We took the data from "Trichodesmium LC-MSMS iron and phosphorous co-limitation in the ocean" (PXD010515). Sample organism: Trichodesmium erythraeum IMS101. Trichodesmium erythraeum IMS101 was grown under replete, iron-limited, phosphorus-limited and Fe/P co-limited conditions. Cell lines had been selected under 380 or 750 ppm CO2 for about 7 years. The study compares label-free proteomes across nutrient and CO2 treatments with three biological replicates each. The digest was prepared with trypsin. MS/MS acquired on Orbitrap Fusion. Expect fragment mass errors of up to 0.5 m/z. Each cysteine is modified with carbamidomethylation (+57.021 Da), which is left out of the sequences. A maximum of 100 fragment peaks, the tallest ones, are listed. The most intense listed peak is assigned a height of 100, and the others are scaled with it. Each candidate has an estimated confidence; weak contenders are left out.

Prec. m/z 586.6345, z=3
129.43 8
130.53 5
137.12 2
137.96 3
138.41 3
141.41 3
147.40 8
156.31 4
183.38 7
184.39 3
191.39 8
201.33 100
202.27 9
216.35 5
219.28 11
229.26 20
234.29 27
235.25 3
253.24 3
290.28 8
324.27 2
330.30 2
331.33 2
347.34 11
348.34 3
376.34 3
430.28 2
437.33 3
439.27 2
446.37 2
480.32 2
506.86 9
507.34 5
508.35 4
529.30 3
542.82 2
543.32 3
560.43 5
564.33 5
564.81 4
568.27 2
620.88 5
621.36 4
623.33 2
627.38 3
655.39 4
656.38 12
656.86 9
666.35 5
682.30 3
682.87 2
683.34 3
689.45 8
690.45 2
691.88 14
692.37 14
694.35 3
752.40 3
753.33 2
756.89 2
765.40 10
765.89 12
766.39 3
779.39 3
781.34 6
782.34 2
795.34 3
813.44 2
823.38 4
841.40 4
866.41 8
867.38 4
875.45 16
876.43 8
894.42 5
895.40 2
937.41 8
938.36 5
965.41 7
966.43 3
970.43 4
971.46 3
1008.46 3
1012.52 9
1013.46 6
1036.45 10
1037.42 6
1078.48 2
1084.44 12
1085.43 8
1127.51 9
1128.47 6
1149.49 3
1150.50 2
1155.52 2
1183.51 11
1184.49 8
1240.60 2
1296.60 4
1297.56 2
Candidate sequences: {"DLFAALDHWENVLSK": 0.99}
Elemental formula: C81H120N20O24 | Calculated monoisotopic mass: 1756.8784 Da | Share of listed intensity explained: 47% | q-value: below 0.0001 | Protein: Glutathione S-transferase-like (Tery_4511, Q10W78) | Organism: Trichodesmium erythraeum | Stretches of unproven order: D1-L2
Peak identities: 201.33 (a2); 234.29 (y2); 229.26 (b2); 875.45 (y7); 691.88 (y12^2+); 765.89 (y13^2+); 656.38 (y11^2+); 347.34 (y3); 506.86 (y8^2+); 1012.52 (y8); 1127.51 (y9); 689.45 (y6); 147.40 (y1); 876.43 (y7 M+1); 1013.46 (y8 M+1); 1128.47 (y9 M+1); 560.43 (y5); 564.33 (y9^2+); 620.88 (y10^2+); 376.34 (b3); 1240.60 (y10); 690.45 (y6 M+1); 446.37 (y4)